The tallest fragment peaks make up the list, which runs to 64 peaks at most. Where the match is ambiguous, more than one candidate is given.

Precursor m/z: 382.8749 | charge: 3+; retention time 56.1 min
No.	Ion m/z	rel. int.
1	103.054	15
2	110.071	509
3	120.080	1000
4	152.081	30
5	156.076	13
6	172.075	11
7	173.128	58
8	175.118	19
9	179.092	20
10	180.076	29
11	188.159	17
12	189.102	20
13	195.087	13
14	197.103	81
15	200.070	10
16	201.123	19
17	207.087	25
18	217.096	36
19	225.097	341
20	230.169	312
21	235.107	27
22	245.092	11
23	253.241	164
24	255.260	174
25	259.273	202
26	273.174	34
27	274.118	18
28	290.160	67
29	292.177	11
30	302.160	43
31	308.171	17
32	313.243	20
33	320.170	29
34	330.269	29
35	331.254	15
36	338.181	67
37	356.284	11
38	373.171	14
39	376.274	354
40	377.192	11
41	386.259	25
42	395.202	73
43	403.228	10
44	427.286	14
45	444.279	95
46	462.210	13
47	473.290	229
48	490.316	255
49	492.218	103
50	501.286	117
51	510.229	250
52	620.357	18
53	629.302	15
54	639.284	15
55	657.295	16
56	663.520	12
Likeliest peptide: HSIGDFNK[+229.1629], probability 99%
Modifications: a TMT 6/10/11-plex tag on K8 | Calculated mass: 1145.6032 Da | Bonds covered: 6 of 7 | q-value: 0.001 | Precursor neutral mass: 1145.603 Da | Residues the ladder does not order: H1-S2
Marked peaks: 110.071 = Imm-H, 120.080 = Imm-F, 173.128 = int(SI-CO), 189.102 = b4-H2O++, 197.103 = a2, 201.123 = int(SI), 207.087 = b2-H2O, 225.097 = b2, 230.169 = whole tag, 320.170 = b3-H2O, 338.181 = b3, 373.171 = int(SIGD), 376.274 = y1, 377.192 = b4-H2O, 395.202 = b4, 473.290 = y2-NH3, 490.316 = y2, 492.218 = b5-H2O, 510.229 = b5, 620.357 = y3-NH3, 629.302 = a6, 639.284 = b6-H2O, 657.295 = b6

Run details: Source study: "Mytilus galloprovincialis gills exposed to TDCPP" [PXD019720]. Organism: Mytilus galloprovincialis. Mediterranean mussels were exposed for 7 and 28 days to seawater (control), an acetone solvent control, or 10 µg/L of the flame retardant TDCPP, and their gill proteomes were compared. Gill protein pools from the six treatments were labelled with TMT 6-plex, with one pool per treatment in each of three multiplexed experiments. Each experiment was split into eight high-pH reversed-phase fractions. Recorded for this sample: run type: fraction series; material: gills; mixed conditions: control, solvent control (acetone) and TDCPP 10 µg/L at 7 and 28 days; extract: high pH reversed-phase peptide fraction; fraction: fraction 3. Enzyme: trypsin. Measured on LTQ Orbitrap Elite.